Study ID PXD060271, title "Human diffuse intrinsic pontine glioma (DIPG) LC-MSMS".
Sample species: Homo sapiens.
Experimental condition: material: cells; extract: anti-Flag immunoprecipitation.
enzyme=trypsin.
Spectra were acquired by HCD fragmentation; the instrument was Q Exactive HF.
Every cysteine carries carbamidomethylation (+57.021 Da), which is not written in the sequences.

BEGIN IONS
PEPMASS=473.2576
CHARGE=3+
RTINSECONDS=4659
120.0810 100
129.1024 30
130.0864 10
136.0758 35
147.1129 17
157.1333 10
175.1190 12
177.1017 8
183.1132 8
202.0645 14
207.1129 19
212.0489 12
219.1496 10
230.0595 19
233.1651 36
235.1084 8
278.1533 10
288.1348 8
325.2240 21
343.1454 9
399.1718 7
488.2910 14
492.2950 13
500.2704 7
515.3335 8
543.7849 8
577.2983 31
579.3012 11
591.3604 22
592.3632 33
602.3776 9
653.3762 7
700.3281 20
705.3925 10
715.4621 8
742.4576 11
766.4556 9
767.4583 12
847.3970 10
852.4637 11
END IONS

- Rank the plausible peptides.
  FIASFFKPGFEK (prob. 99%)

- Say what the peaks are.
  120.0810 is Imm-F | 129.1024 is y1-H2O | 130.0864 is y1-NH3 | 147.1129 is y1 | 233.1651 is a2 | 500.2704 is y8(2+) | 543.7849 is y9(2+) | 577.2983 is y5 | 579.3012 is y10(2+) | 705.3925 is y6 | 852.4637 is y7

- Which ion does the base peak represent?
  m/z 120.0810, ion Imm-F, the immonium ion of phenylalanine.

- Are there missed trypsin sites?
  Zero missed sites.

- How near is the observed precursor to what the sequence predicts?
  The deviation from the calculated m/z of 473.2553 is +4.8 ppm.

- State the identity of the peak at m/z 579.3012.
  m/z: 579.3012 | Ion: y10(2+) | Description: the last 10 residues (ASFFKPGFEK), charge 2+